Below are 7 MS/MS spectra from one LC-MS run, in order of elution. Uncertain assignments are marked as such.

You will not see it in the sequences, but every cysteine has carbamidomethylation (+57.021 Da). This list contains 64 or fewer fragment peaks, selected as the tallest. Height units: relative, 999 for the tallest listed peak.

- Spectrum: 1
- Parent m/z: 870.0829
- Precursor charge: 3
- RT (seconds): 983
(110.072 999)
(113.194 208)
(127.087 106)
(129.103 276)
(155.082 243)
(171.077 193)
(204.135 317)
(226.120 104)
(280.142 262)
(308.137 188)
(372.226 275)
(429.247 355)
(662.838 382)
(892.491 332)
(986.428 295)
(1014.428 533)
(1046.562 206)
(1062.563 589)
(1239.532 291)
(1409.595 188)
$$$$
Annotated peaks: y2 = 204.14; y4 = 372.23; y5 = 429.25; y10 = 892.49; y12 = 1062.56; b11 = 1014.43; b14 = 1239.53; y1-18 = 129.10; a11 = 986.43; internal-PG-28 = 127.09; internal-PG = 155.08; internal-P(ox)G = 171.08; internal-GAP = 226.12; internal-P(ox)GH = 308.14; immonium H = 110.07
Potential peptides:
#1 GDRGENGSP(ox)GAPGAP(ox)GHP(ox)GPP(ox)GPVGPAGK (prob. 30%)
Neutral mass: 2607.227 Da

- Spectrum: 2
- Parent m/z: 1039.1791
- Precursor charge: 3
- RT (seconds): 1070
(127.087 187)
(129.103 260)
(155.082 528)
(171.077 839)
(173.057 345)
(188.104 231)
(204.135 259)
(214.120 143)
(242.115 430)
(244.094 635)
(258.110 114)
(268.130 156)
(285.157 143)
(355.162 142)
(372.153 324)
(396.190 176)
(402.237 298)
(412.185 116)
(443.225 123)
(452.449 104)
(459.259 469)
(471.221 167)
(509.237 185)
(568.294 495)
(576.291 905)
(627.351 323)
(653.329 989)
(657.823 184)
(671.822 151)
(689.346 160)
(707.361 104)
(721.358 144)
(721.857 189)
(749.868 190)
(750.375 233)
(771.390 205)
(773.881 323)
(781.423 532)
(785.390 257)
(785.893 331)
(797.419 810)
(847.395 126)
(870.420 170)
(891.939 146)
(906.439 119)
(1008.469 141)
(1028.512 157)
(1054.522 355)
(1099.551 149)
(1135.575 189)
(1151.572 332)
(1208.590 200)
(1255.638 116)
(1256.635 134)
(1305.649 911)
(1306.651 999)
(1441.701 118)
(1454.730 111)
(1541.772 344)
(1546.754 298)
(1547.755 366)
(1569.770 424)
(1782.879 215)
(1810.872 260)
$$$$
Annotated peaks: y2 = 204.14; y4 = 402.24; y5 = 459.26; y7 = 627.35; y9 = 797.42; y12 = 1054.52; y13 = 1151.57; y13^2 = 576.29; y14 = 1208.59; y15 = 1305.65; y15^2 = 653.33; y18 = 1546.75; y18^2 = 773.88; b2 = 173.06; b3 = 244.09; b5 = 372.15; b6 = 471.22; b15^2 = 671.82; b16 = 1441.70; b16^2 = 721.36; b17^2 = 749.87; b18 = 1569.77; b18^2 = 785.39; b20^2 = 870.42; b21 = 1810.87; y1-18 = 129.10; a6 = 443.23; a18 = 1541.77; a21 = 1782.88; internal-PG-28 = 127.09; internal-PG = 155.08; internal-P(ox)G = 171.08; internal-GAP(ox) = 242.12; internal-P(ox)GS = 258.11; internal-GPP(ox) = 268.13; internal-GAVG = 285.16; internal-PP(ox)GS = 355.16; internal-P(ox)GAPG = 396.19; internal-PGPP(ox)GS = 509.24; b16^2 iso1 = 721.86; b17^2 iso1 = 750.38; b18^2 iso1 = 785.89; y15 iso1 = 1306.65; y18 iso1 = 1547.76
Potential peptides:
#1 DGAAGVKGDRGETGAVGAP(ox)GAPGPP(ox)GSP(ox)GPAGPTGK (prob. 40%)
Neutral mass: 3114.515 Da

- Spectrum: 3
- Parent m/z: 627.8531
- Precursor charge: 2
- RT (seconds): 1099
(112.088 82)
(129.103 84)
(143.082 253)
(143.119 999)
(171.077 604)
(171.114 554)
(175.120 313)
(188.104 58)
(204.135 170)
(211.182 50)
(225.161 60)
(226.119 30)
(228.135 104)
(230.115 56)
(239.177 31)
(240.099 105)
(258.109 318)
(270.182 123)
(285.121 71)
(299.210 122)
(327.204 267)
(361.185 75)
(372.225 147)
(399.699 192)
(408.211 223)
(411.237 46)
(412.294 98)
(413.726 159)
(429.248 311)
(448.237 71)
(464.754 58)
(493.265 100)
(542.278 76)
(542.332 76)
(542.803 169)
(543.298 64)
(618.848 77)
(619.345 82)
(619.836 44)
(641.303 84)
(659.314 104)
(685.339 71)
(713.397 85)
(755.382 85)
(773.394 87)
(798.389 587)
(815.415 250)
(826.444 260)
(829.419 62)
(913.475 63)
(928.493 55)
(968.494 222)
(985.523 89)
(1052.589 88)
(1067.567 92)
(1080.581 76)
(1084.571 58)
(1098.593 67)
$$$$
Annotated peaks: y1 = 175.12; y3 = 361.19; y7 = 815.42; y7^2 = 408.21; y8 = 928.49; y8^2 = 464.75; y9 = 985.52; y9^2 = 493.27; y10^2 = 542.80; b2 = 171.11; b3 = 270.18; b4 = 327.20; b11 = 1080.58; y6-17 = 685.34; y7-17 = 798.39; y7-17^2 = 399.70; y9-17 = 968.49; y10-17 = 1067.57; a2 = 143.12; a4 = 299.21; a11 = 1052.59; precursor-18^2 = 618.85; precursor-17^2 = 619.35; internal-P(ox)G-28 = 143.08; internal-P(ox)G = 171.08; internal-P(ox)GQRGE = 641.30; immonium R-17 = 112.09
Potential peptides:
#1 GIVGLP(ox)GQRGER (prob. 75%)
Neutral mass: 1253.692 Da

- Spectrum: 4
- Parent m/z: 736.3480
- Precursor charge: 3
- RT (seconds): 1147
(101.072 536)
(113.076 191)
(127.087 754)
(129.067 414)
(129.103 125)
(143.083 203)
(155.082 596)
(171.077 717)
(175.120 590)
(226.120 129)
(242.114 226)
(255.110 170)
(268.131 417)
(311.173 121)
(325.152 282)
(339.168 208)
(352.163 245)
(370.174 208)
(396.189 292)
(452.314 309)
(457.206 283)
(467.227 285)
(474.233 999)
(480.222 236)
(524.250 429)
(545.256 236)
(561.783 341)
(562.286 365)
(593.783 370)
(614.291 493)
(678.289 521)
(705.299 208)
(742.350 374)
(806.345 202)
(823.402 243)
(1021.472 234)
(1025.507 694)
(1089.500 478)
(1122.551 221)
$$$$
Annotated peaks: y1 = 175.12; y4 = 474.23; y6 = 678.29; y7 = 806.35; y10 = 1089.50; y10^2 = 545.26; y11^2 = 593.78; b2 = 129.07; b5 = 370.17; b13 = 1021.47; y4-17 = 457.21; y6-64 = 614.29; y7-64 = 742.35; y10-64 = 1025.51; y11-64 = 1122.55; y11-64^2 = 561.78; b4-18 = 255.11; b5-18 = 352.16; b7-18 = 480.22; a2 = 101.07; internal-GP-28 = 127.09; internal-P(ox)G-28 = 143.08; internal-GP = 155.08; internal-P(ox)G = 171.08; internal-GPA = 226.12; internal-SGP = 242.11; internal-GPP(ox) = 268.13; internal-GPP(ox)G = 325.15; internal-AGPP(ox) = 339.17; internal-QGPP(ox) = 396.19; internal-PP(ox)GAQ = 467.23; internal-PP(ox)GAQG = 524.25; y11-64^2 iso1 = 562.29
Potential peptides:
#1 GASGPAGPP(ox)GAQGPP(ox)GLQGM(ox)P(ox)GER (prob. 35%)
Neutral mass: 2206.022 Da

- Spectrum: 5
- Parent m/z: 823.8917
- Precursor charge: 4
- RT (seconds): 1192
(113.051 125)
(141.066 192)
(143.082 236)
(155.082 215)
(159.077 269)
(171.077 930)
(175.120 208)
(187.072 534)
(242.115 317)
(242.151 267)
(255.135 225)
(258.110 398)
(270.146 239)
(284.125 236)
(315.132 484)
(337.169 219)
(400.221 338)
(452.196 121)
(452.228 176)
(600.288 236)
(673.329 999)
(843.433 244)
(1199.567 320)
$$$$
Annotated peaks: y1 = 175.12; y7 = 673.33; y7^2 = 337.17; y9 = 843.43; b2 = 187.07; b3 = 258.11; b4 = 315.13; a2 = 159.08; internal-AA = 143.08; internal-PG = 155.08; internal-P(ox)G = 171.08; internal-P(ox)GA = 242.12; internal-AGI = 242.15; internal-P(ox)GV = 270.15; internal-GEP = 284.13
Potential peptides:
#1 GEAGIP(ox)GVP(ox)GAKGEDGKDGSP(ox)GEPGANGLP(ox)GAAGER (prob. 10%)
#2 GEAGIP(ox)GVP(ox)GAKGEDGKDGSPGEP(ox)GANGLP(ox)GAAGER (prob. 10%)
#3 GEAGIP(ox)GVPGAKGEDGKDGSP(ox)GEP(ox)GANGLP(ox)GAAGER (prob. 10%)
#4 GEAGIPGVP(ox)GAKGEDGKDGSP(ox)GEP(ox)GANGLP(ox)GAAGER (prob. 10%)
The doubt is over which residue is modified.
Neutral mass: 3291.538 Da

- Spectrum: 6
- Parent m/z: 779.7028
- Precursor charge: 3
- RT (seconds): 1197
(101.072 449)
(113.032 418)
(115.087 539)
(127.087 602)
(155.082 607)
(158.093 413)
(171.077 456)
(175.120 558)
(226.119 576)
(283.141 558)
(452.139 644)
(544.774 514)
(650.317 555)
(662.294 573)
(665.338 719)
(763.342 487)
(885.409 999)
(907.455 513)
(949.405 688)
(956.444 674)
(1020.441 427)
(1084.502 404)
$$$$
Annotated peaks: y1 = 175.12; y6 = 662.29; y7 = 763.34; y9 = 949.41; y10 = 1020.44; y20^2 = 956.44; b10 = 907.46; y1-17 = 158.09; y9-64 = 885.41; y12-64 = 1084.50; internal-GPQ = 283.14; immonium Q = 101.07
Potential peptides:
#1 TGPP(ox)GP(ox)P(ox)GVVGPQGAAGETGPM(ox)GER (prob. 10%)
#2 TGPP(ox)GP(ox)P(ox)GVVGPQGAAGETGP(ox)MGER (prob. 10%)
#3 TGP(ox)P(ox)GPP(ox)GVVGPQGAAGETGPM(ox)GER (prob. 5%)
The doubt is over which residue is modified.
Neutral mass: 2336.087 Da

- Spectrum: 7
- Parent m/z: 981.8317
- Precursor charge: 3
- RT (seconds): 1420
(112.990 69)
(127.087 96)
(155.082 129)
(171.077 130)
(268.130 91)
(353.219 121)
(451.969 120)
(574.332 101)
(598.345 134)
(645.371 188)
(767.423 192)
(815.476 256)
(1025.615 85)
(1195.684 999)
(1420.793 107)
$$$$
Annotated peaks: y6 = 574.33; y7 = 645.37; y9 = 815.48; y11 = 1025.62; y13 = 1195.68; y13^2 = 598.35; y16 = 1420.79; internal-GP-28 = 127.09; internal-GP = 155.08; internal-P(ox)G = 171.08; internal-P(ox)GP = 268.13
Potential peptides:
#1 GDAGQP(ox)GEKGSP(ox)GAQGPPGAP(ox)GPLGIAGITGAR (prob. 10%)
#2 GDAGQP(ox)GEKGSPGAQGPP(ox)GAP(ox)GPLGIAGITGAR (prob. 10%)
#3 GDAGQPGEKGSP(ox)GAQGPP(ox)GAP(ox)GPLGIAGITGAR (prob. 10%)
The doubt is over which residue is modified.
Neutral mass: 2942.473 Da

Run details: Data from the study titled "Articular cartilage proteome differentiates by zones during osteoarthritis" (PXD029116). Species sampled: Homo sapiens. Proteins were cut into peptides with trypsin. What were the spectra measured on? Q Exactive.